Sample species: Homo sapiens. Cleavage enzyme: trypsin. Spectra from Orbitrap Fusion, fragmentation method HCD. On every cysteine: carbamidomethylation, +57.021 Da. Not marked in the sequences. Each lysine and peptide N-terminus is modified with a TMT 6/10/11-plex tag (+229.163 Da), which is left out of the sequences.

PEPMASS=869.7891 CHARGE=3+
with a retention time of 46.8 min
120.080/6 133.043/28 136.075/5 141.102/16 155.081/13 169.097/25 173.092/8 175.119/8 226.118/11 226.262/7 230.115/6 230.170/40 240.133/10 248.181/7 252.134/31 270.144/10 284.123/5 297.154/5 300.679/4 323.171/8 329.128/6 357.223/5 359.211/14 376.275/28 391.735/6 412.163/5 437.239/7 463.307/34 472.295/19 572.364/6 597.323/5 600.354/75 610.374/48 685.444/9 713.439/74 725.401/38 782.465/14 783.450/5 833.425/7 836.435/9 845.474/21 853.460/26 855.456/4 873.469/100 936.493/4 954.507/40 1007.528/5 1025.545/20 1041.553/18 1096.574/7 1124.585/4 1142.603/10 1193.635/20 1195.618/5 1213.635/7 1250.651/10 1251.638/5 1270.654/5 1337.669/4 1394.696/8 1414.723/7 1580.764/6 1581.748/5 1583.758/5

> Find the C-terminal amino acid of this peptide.
K, that is, lysine.

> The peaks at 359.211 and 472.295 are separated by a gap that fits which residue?
Peak-to-peak difference 113.084; matches leucine or isoleucine (L/I), residue mass 113.084.

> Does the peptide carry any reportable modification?
None to report.

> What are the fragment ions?
376.275	y1 +K
463.307	y2 +S
610.374	y3 +F
725.401	y4 +D
853.460	y5 +Q
954.507	y6 +T
1025.545	y7 +A
1096.574	y8 +A
1193.635	y9 +P
597.323	y9++
1250.651	y10 +G
1394.696	y12 +GS
359.211	b1 +E
472.295	b2 +L
600.354	b3 +Q
713.439	b4 +I
873.469	b5 +C
1041.553	b7 +PA
1142.603	b8 +T
1213.635	b9 +A
1270.654	b10 +G
1414.723	b12 +SG
836.435	y5-NH3
936.493	y6-H2O
1007.528	y7-H2O
855.456	b5-H2O
1124.585	b8-H2O
1195.618	b9-H2O
572.364	a3
685.444	a4
845.474	a5
141.102	int(PA-CO)
155.081	int(GP)
169.097	int(PA)
173.092	int(AT)
226.118	int(GPA)
230.115	int(TQ)
240.133	int(PAA)
252.134	int(PAT-H2O)
270.144	int(PAT)
297.154	int(GPAA)
329.128	int(CPA)
120.080	imm(F)
133.043	imm(C(cam))
230.170	tag ion

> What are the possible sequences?
ELQICPATAGSGPAATQDFSK
Chance of being right: 0.99

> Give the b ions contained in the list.
b1, b2, b3, b4, b5, b7, b8, b9, b10 and b12.

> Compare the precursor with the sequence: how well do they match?
The calculated m/z equals 869.7878; accordingly, the error equals +1.5 ppm.